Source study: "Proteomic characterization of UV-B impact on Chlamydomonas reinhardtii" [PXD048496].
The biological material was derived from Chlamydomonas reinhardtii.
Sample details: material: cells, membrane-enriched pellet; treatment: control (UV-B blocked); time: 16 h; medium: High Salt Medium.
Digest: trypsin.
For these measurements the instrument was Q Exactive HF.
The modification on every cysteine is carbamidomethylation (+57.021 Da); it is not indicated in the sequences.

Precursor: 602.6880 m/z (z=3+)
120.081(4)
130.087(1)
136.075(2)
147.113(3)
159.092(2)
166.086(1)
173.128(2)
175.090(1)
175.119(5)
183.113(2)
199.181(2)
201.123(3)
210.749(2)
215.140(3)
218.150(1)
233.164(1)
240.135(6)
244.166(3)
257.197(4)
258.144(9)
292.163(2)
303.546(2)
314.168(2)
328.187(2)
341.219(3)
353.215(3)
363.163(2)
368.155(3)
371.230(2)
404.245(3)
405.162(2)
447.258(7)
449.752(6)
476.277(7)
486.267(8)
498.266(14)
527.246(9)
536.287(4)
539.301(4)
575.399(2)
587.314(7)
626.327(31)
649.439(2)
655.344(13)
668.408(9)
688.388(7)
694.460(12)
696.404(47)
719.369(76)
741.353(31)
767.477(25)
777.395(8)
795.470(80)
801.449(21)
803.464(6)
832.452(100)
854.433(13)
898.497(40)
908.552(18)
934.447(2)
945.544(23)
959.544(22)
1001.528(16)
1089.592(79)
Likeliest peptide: RLESPIVLPSGGDLKPK 0.99
Calculated mass: 1805.0411 Da
Error: +0.6 ppm
Explained intensity: 33%
Bonds covered: 8 of 16
Taxon: Chlamydomonas reinhardtii
Neutral mass: 1805.042 Da
Residues whose order the peaks leave open: R1-S4, S10-K15
Peak annotations: b7 = 795.47, b6 = 696.40, y9 = 898.50, a7 = 767.48, y8 = 801.45, b8 = 908.55, a6 = 668.41, int PSGGDL = 527.25, b4 = 486.27, y9++ = 449.75, y2 = 244.17, y1 = 147.11, b5++ = 292.16, y1-NH3 = 130.09